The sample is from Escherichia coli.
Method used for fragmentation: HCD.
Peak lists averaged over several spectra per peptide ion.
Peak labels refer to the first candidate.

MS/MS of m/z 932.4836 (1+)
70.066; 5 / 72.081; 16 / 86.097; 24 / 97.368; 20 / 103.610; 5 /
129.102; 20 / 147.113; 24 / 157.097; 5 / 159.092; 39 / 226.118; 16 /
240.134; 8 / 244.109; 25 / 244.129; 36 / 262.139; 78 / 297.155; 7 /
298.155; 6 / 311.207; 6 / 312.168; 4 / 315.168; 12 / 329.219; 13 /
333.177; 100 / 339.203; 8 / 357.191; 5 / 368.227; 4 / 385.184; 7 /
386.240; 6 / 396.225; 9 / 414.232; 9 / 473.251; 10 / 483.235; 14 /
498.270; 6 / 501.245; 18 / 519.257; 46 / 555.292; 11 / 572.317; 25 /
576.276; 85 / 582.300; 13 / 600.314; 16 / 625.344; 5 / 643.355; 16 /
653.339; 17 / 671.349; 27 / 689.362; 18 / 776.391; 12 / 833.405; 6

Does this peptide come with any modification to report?
Yes, the following: deamidation on N8.

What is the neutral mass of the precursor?
In daltons, 931.476, from (m/z − 1.00728) × 1.

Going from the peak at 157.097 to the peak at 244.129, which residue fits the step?
The step is 87.032; serine (S) has residue mass 87.032 and matches it.

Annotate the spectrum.
147.113 [y1]; 262.139 [y2]; 333.177 [y3]; 519.257 [y4]; 576.276 [y5]; 689.362 [y6]; 776.391 [y7]; 833.405 [y8]; 157.097 [b2]; 244.129 [b3]; 414.232 [b5]; 600.314 [b6]; 671.349 [b7]; 315.168 [y3-18]; 501.245 [y4-18]; 339.203 [b4-18]; 396.225 [b5-18]; 582.300 [b6-18]; 653.339 [b7-18]; 129.102 [a2]; 386.240 [a5]; 572.317 [a6]; 643.355 [a7]; 244.109 [int. GW]; 357.191 [int. LGW]; 72.081 [imm. V]; 86.097 [imm. L/I]; 159.092 [imm. W]

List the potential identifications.
VGSLGWAN[Deamidated]K, 99%

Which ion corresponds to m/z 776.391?
Identity of m/z 776.391: y7 - the last 7 residues (SLGWANK), charge 1+.

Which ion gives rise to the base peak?
m/z 333.177 = y3; the last 3 residues (ANK), charge 1+.

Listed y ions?
y1, y2, y3, y4, y5, y6, y7 and y8.